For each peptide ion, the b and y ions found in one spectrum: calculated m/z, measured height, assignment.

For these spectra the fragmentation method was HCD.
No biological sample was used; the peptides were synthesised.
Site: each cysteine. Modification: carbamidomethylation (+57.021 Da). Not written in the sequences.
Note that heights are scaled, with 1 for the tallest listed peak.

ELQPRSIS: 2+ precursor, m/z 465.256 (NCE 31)
(106.050,0.07)(y(1))  (243.134,0.03)(b(2))  (280.164,0.02)(y(5)^2+)  (371.193,0.01)(b(3))  (462.267,0.04)(y(4))  (559.320,1.00)(y(5))
(687.378,0.26)(y(6))  (711.378,0.02)(b(6))

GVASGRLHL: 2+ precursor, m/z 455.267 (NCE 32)
(132.102,0.02)(y(1))  (157.097,0.33)(b(2))  (228.134,0.05)(b(3))  (269.161,0.10)(y(2))  (341.703,0.05)(y(6)^2+)  (377.222,0.19)(y(7)^2+)
(382.245,0.02)(y(3))  (389.720,0.04)(b(8)^2+)  (426.756,0.03)(y(8)^2+)  (528.289,0.05)(b(6))  (538.346,0.01)(y(4))  (595.367,0.17)(y(5))
(641.373,0.07)(b(7))  (682.399,0.47)(y(6))  (753.437,1.00)(y(7))  (778.432,0.03)(b(8))

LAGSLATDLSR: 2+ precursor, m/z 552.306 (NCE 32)
(175.119,0.04)(y(1))  (185.128,0.41)(b(2))  (242.150,0.11)(b(3))  (262.151,0.03)(y(2))  (329.182,0.13)(b(4))  (375.235,0.12)(y(3))
(388.219,0.02)(y(7)^2+)  (442.266,0.02)(b(5))  (490.262,0.10)(y(4))  (591.310,0.39)(y(5))  (662.347,0.83)(y(6))  (775.431,0.34)(y(7))
(862.463,0.16)(y(8))  (919.484,1.00)(y(9))  (990.521,0.33)(y(10))

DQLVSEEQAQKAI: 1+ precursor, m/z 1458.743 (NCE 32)
(244.093,0.65)(b(2))  (331.234,0.16)(y(3))  (357.177,1.00)(b(3))  (456.245,0.57)(b(4))  (459.293,0.06)(y(4))  (530.330,0.15)(y(5))
(543.277,0.10)(b(5))  (658.388,0.09)(y(6))  (672.320,0.12)(b(6))  (787.431,0.12)(y(7))  (801.362,0.20)(b(7))  (929.421,0.10)(b(8))
(1000.458,0.17)(b(9))  (1003.505,0.10)(y(9))  (1327.649,0.07)(b(12))

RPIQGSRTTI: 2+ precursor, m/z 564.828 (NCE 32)
(132.102,0.11)(y(1))  (233.150,0.16)(y(2))  (254.161,0.05)(b(2))  (367.245,0.07)(b(3))  (398.233,0.35)(b(7)^2+)  (448.757,0.13)(b(8)^2+)
(486.777,0.16)(y(9)^2+)  (495.304,0.07)(b(4))  (499.281,0.42)(b(9)^2+)  (634.352,0.10)(y(6))  (639.357,0.11)(b(6))  (762.410,0.21)(y(7))
(875.495,0.13)(y(8))  (972.547,1.00)(y(9))

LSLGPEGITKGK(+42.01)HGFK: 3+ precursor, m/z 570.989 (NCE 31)
(147.113,0.05)(y(1))  (201.123,0.19)(b(2))  (351.203,0.06)(y(3))  (371.229,0.01)(b(4))  (472.769,0.03)(y(8)^2+)  (488.262,0.08)(y(4))
(529.311,0.01)(y(9)^2+)  (557.822,0.15)(y(10)^2+)  (622.343,0.07)(y(11)^2+)  (670.870,0.53)(y(12)^2+)  (699.380,1.00)(y(13)^2+)  (755.922,0.45)(y(14)^2+)
(799.438,0.42)(y(15)^2+)  (843.484,0.06)(y(7))  (944.531,0.21)(y(8))  (1057.615,0.04)(y(9))  (1114.637,0.10)(y(10))  (1243.679,0.03)(y(11))

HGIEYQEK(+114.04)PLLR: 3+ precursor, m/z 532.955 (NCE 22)
(175.119,0.06)(y(1))  (195.088,0.02)(b(2))  (249.674,0.14)(y(4)^2+)  (288.203,0.03)(y(2))  (300.642,0.01)(b(5)^2+)  (308.172,0.02)(b(3))
(364.672,0.06)(b(6)^2+)  (370.742,0.13)(y(5)^2+)  (401.287,0.02)(y(3))  (429.193,0.03)(b(7)^2+)  (435.264,0.11)(y(6)^2+)  (437.214,0.17)(b(4))
(498.340,1.00)(y(4))  (550.262,0.46)(b(8)^2+)  (580.825,0.08)(y(8)^2+)  (600.278,0.22)(b(5))  (645.346,0.01)(y(9)^2+)  (655.330,0.04)(b(10)^2+)
(701.888,0.03)(y(10)^2+)  (711.872,0.07)(b(11)^2+)  (728.336,0.19)(b(6))  (730.399,0.08)(y(11)^2+)  (740.478,0.14)(y(5))  (857.379,0.17)(b(7))
(869.520,0.20)(y(6))  (1099.517,0.04)(b(8))

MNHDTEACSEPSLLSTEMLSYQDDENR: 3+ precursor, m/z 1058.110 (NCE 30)
(175.119,0.05)(y(1))  (289.162,0.15)(y(2))  (300.116,0.04)(b(5)^2+)  (383.150,0.03)(b(3))  (418.204,0.23)(y(3))  (498.177,0.03)(b(4))
(533.231,0.25)(y(4))  (588.208,0.05)(b(10)^2+)  (599.224,0.07)(b(5))  (648.258,0.27)(y(5))  (680.251,0.09)(b(12)^2+)  (728.267,0.14)(b(6))
(736.793,0.03)(b(13)^2+)  (776.317,0.36)(y(6))  (793.335,0.10)(b(14)^2+)  (794.333,0.05)(y(13)^2+)  (799.304,0.25)(b(7))  (939.380,0.48)(y(7))
(959.335,0.11)(b(8))  (1026.412,1.00)(y(8))  (1046.367,0.04)(b(9))  (1139.496,0.37)(y(9))  (1175.409,0.43)(b(10))  (1270.537,0.26)(y(10))
(1399.579,0.10)(y(11))  (1472.578,0.04)(b(13))  (1500.627,0.05)(y(12))  (1587.659,0.15)(y(13))

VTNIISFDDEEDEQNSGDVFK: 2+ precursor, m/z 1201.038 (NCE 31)
(147.113,0.03)(y(1))  (201.123,0.13)(b(2))  (294.181,0.18)(y(2))  (315.166,1.00)(b(3))  (393.250,0.11)(y(3))  (428.250,0.71)(b(4))
(508.277,0.05)(y(4))  (541.334,0.11)(b(5))  (565.298,0.17)(y(5))  (652.330,0.18)(y(6))  (766.373,0.23)(y(7))  (894.432,0.14)(y(8))
(1023.474,0.27)(y(9))  (1138.501,0.19)(y(10))  (1267.544,0.17)(y(11))  (1396.586,0.13)(y(12))  (1511.613,0.21)(y(13))  (1626.640,0.30)(y(14))
(1773.709,0.20)(y(15))  (1860.741,0.47)(y(16))  (1973.825,0.15)(y(17))

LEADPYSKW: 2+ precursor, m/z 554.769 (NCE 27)
(205.097,0.14)(y(1))  (243.134,0.98)(b(2))  (314.171,0.13)(b(3))  (333.192,0.12)(y(2))  (340.674,0.10)(y(5)^2+)  (420.224,0.12)(y(3))
(429.198,0.23)(b(4))  (498.227,0.01)(y(8)^2+)  (583.287,0.05)(y(4))  (680.340,1.00)(y(5))  (689.314,0.04)(b(6))  (776.346,0.04)(b(7))
(795.367,0.21)(y(6))  (866.404,1.00)(y(7))  (904.441,0.09)(b(8))  (995.447,0.28)(y(8))

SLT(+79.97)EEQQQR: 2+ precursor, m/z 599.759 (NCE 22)
(175.119,0.35)(y(1))  (201.123,0.76)(b(2))  (303.178,0.42)(y(2))  (344.672,0.01)(y(5)^2+)  (382.137,0.34)(b(3))  (431.236,0.60)(y(3))
(499.701,0.19)(y(7)^2+)  (511.180,0.25)(b(4))  (556.243,0.10)(y(8)^2+)  (559.295,0.83)(y(4))  (640.223,0.32)(b(5))  (688.337,1.00)(y(5))
(768.281,0.16)(b(6))  (817.380,0.52)(y(6))  (896.340,0.13)(b(7))  (998.394,0.97)(y(7))  (1024.398,0.12)(b(8))